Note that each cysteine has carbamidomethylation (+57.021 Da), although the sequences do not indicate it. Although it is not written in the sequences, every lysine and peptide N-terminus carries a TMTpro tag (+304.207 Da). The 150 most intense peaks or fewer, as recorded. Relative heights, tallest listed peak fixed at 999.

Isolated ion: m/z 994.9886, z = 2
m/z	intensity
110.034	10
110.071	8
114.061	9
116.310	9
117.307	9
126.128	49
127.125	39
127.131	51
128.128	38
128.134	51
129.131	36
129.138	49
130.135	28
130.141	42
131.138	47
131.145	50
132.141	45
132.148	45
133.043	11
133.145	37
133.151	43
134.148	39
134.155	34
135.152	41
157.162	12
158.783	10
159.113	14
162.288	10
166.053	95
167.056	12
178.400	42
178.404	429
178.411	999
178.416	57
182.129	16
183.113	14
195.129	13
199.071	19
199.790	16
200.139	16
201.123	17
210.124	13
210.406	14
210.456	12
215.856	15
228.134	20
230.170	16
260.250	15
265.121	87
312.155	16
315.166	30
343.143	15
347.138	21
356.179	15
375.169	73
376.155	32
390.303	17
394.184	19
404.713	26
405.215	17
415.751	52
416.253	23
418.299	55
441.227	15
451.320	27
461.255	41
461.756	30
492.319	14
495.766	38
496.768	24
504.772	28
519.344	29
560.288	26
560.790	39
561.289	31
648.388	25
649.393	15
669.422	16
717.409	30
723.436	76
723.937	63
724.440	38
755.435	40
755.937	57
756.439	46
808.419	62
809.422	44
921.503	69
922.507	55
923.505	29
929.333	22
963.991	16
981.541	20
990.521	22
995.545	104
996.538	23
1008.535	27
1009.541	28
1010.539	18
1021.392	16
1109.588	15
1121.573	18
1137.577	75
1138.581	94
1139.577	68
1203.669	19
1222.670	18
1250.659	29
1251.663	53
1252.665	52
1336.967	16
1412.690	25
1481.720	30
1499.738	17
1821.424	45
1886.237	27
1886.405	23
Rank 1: ITECLSELCSVQVM(ox) [secure, 99%]
PTMs: oxidation on M14
Elemental formula: C76[13C]7H142N18[15N]2O29S3
Intensity explained: 37%
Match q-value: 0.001
Protein match: Transportin-3 (TNPO3, Q9Y5L0)
Protein positions: 577-590
Measured neutral mass: 1987.963 Da
Stretches of unproven order: C9-Q12
Assignments:
126.13 → reporter ion
127.13 → reporter ion
127.13 → reporter ion
128.13 → reporter ion
128.13 → reporter ion
129.13 → reporter ion
129.14 → reporter ion
130.14 → reporter ion
130.14 → reporter ion
131.14 → reporter ion
131.15 → reporter ion
132.14 → reporter ion
132.15 → reporter ion
133.04 → imm C(cam)
133.15 → reporter ion
133.15 → reporter ion
134.15 → reporter ion
134.16 → reporter ion
135.15 → reporter ion
166.05 → y1
167.06 → y1+i
201.12 → y2-CH4SO
265.12 → y2
375.17 → y3-H2O
376.16 → y3-NH3
390.30 → a1
418.30 → b1
519.34 → b2
648.39 → b3
649.39 → b3+i
808.42 → b4
809.42 → b4+i
921.50 → b5
922.51 → b5+i
923.51 → b5+2i
990.52 → b6-H2O
1008.54 → b6
1009.54 → b6+i
1010.54 → b6+2i
1109.59 → a7
1137.58 → b7
1138.58 → b7+i
1139.58 → b7+2i
1222.67 → a8
1250.66 → b8

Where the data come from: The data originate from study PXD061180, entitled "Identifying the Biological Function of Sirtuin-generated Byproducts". The sample was taken from Homo sapiens. Conditions of this sample: strain: HCT116; material: cell lysate; extract: soluble fraction after 48-58 °C heat gradient; multiplexed treatments: water control, O-acetyl-ADP-ribose, ADP-ribose, nicotinamide, NAD, AMP (1 mM each). Digest: trypsin. Fragmentation was carried out by HCD, with Orbitrap Fusion Lumos as the instrument.